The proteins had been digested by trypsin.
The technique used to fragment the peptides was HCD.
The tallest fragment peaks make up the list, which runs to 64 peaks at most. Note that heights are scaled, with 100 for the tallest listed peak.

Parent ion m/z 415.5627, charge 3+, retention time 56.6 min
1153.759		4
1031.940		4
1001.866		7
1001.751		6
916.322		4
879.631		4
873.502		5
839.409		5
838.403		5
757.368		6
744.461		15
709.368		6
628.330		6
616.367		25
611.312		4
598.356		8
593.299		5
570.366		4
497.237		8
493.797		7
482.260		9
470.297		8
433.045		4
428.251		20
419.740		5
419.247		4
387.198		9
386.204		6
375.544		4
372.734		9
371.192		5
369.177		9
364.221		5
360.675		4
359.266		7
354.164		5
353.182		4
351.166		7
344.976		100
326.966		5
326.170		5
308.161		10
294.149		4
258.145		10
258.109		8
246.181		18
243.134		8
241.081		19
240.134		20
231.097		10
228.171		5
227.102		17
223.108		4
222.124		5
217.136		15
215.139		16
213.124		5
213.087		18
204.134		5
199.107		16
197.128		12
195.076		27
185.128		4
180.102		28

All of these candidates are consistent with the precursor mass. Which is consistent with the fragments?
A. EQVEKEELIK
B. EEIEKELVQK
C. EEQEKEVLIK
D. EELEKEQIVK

Final answer: D, EELEKEQIVK.

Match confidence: 99%
Peak annotations: y2-H2O = 228.171, a2 = 231.097, b2-H2O = 241.081, y2 = 246.181, int EQI-H2O = 353.182, b3-H2O = 354.164, y3 = 359.266, y6-NH3^2+ = 364.221, int EQI = 371.192, y6^2+ = 372.734, int KEQ = 386.204, y7-H2O^2+ = 428.251, y4-NH3 = 470.297, y8^2+ = 493.797, y5-H2O = 598.356, y5 = 616.367, y6 = 744.461, y7 = 873.502